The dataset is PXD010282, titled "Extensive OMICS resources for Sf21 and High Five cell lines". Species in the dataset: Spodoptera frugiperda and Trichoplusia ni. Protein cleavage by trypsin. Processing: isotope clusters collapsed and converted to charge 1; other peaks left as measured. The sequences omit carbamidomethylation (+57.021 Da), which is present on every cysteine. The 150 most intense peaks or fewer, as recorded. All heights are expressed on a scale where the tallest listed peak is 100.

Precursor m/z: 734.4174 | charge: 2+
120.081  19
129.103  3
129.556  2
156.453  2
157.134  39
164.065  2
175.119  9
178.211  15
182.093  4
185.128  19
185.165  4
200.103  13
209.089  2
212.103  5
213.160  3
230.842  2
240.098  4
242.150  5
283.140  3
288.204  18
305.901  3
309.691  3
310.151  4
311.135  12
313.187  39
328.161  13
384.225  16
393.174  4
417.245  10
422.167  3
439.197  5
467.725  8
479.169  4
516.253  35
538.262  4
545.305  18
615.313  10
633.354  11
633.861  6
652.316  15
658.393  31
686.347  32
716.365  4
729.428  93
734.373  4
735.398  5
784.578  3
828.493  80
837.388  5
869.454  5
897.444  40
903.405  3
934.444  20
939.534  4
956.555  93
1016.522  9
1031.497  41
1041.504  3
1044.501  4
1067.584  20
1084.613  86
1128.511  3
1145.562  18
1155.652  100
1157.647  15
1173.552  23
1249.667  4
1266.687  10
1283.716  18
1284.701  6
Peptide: AIQAQQVALQEIR
Reliability: high, 99%
Calculated monoisotopic mass: 1466.8205 Da | Mass error: -0.2 ppm | Intensity explained: 64% | Cleavages seen: 11 of 12 | From protein: Uncharacterized protein LOC113494126 isoform X1 (LOC113494126, A0A7E5VIJ3) | Precursor neutral mass: 1466.820 Da
Peak identities: 175.119 = y1; 288.204 = y2; 417.245 = y3; 545.305 = y4; 658.393 = y5; 729.428 = y6; 828.493 = y7; 956.555 = y8; 1084.613 = y9; 1155.652 = y10; 1283.716 = y11; 185.128 = b2; 313.187 = b3; 384.225 = b4; 939.534 = y8-NH3; 1067.584 = y9-NH3; 1266.687 = y11-NH3; 633.354 = y11-H2O++; 157.134 = a2; 200.103 = int. QA; 242.150 = int. IQ; 328.161 = int. QAQ; 633.861 = y11-H2O++ isotope